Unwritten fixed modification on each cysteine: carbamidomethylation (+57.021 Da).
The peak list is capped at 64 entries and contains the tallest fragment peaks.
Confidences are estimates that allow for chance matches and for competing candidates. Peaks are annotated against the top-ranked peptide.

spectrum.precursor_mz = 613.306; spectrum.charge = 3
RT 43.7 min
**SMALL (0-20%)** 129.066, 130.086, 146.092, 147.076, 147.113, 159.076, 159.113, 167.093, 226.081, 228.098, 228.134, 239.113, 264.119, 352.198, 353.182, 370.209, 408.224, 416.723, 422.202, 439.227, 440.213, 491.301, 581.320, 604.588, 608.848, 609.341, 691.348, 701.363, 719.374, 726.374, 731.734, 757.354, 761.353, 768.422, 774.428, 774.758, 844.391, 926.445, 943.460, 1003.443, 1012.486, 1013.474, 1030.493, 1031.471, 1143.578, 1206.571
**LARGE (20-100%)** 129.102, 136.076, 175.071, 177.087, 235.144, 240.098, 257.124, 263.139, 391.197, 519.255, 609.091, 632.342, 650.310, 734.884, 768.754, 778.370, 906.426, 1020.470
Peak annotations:
136.076	imm. Y
147.076	int SS-CO
159.076	y2-H2O
175.071	int SS
177.087	y2
228.134	int VQ
235.144	a2
257.124	int QQ
263.139	b2
264.119	y3
370.209	int QQL
391.197	b3
519.255	b4
632.342	b5
650.310	y6
701.363	b6-H2O
719.374	b6
778.370	y7
906.426	y8
1003.443	y9-NH3
1020.470	y9
1206.571	y11
Top hit: YVQQLSVNQQRTESSA [99%]
PTMs: none | Bond coverage: 11 of 15 | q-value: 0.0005 | Neutral mass: 1836.896 Da | Residues whose order the peaks leave open: Y1-V2, R11-E13, S15-A16

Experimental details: Digestion enzyme: trypsin. Fragment spectra were generated by HCD and measured on Orbitrap Exploris 480.